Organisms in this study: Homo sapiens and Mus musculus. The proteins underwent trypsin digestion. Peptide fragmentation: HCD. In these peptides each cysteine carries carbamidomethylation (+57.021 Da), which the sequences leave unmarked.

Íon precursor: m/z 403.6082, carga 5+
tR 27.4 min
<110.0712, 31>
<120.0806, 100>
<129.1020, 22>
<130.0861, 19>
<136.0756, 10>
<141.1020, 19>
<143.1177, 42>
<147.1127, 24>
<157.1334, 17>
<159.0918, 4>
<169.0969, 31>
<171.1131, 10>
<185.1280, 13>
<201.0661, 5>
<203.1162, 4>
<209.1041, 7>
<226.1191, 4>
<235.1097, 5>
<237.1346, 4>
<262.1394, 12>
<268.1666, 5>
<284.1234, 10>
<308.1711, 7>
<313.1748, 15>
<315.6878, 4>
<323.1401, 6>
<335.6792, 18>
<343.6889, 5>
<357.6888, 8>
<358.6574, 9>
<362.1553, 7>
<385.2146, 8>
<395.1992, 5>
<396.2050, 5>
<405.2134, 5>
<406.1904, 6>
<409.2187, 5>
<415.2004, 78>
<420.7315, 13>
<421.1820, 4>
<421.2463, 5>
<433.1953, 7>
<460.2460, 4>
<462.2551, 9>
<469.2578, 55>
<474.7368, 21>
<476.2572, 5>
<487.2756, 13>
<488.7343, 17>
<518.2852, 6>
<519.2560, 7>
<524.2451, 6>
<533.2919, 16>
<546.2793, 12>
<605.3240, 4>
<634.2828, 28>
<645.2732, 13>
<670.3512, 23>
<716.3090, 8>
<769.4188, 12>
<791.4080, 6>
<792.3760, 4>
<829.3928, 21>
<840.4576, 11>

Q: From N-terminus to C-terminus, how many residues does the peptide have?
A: A total of 19 residues.

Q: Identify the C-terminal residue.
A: K, that is, lysine.

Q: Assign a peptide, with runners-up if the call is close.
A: LASHHPADFTPAVHASLDK (99%)

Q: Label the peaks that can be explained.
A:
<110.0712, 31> imm H
<120.0806, 100> imm F
<129.1020, 22> y1-H2O+
<130.0861, 19> y1-NH3+
<136.0756, 10> ?
<141.1020, 19> int(PA-CO)
<143.1177, 42> int(AV-CO)
<147.1127, 24> y1+
<157.1334, 17> a2+
<159.0918, 4> ?
<169.0969, 31> int(PA)
<171.1131, 10> int(AV)
<185.1280, 13> b2+
<201.0661, 5> ?
<203.1162, 4> ?
<209.1041, 7> int(HA)
<226.1191, 4> ?
<235.1097, 5> ?
<237.1346, 4> int(VH)
<262.1394, 12> y2+
<268.1666, 5> int(PAV)
<284.1234, 10> int(PAD)
<308.1711, 7> int(AVH)
<313.1748, 15> y9+++
<315.6878, 4> ?
<323.1401, 6> ?
<335.6792, 18> y6++
<343.6889, 5> ?
<357.6888, 8> b7++
<358.6574, 9> ?
<362.1553, 7> int(SHH)
<385.2146, 8> y7++
<395.1992, 5> ?
<396.2050, 5> ?
<405.2134, 5> ?
<406.1904, 6> ?
<409.2187, 5> b4+
<415.2004, 78> b8++
<420.7315, 13> y8++
<421.1820, 4> int(HPAD)
<421.2463, 5> ?
<433.1953, 7> int(ASHH)
<460.2460, 4> ?
<462.2551, 9> y4+
<469.2578, 55> y9++
<474.7368, 21> ?
<476.2572, 5> int(PAVHA)
<487.2756, 13> ?
<488.7343, 17> b9++
<518.2852, 6> a5+
<519.2560, 7> ?
<524.2451, 6> ?
<533.2919, 16> y5+
<546.2793, 12> b5+
<605.3240, 4> ?
<634.2828, 28> ?
<645.2732, 13> ?
<670.3512, 23> y6+
<716.3090, 8> ?
<769.4188, 12> y7+
<791.4080, 6> ?
<792.3760, 4> ?
<829.3928, 21> b8+
<840.4576, 11> y8+